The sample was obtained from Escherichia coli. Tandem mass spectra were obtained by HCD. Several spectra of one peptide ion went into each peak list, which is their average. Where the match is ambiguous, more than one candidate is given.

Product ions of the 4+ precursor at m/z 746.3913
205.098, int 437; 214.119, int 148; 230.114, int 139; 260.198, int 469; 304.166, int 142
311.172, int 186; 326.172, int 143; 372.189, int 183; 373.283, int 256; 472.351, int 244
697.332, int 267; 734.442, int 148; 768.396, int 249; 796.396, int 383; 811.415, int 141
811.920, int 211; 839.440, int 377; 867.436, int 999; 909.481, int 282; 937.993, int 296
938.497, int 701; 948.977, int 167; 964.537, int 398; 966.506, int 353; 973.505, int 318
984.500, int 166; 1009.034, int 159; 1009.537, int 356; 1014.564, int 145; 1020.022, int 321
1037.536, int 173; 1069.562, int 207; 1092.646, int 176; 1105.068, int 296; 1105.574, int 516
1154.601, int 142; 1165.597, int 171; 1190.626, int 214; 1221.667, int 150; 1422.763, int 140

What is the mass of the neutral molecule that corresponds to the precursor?
2981.536 Da, from (m/z − 1.00728) × 4.

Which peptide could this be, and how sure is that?
FGVSAAAAVAVAAGPVEAAEEKTEFDVILK with a sodium ion in place of a proton (+21.982 Da); the site is not settled (prob. 0.99)

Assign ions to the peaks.
260.20 is y2, 373.28 is y3, 472.35 is y4, 734.44 is y6, 964.54 is y8, 1092.65 is y9, 1221.67 is y10, 948.98 is y17^2, 984.50 is y18^2, 1020.02 is y19^2, 1069.56 is y20^2, 1105.07 is y21^2, 1154.60 is y22^2, 205.10 is b2, 304.17 is b3, 214.12 is internal AAA, 230.11 is internal SAA, 1105.57 is y21^2+i

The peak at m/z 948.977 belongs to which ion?
m/z 948.977 is due to y17^2, that is, the last 17 residues (GPVEAAEEKTEFDVILK), charge 2+.

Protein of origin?
Large ribosomal subunit protein bL12 (rplL, P0A7K2), residues 31 to 60.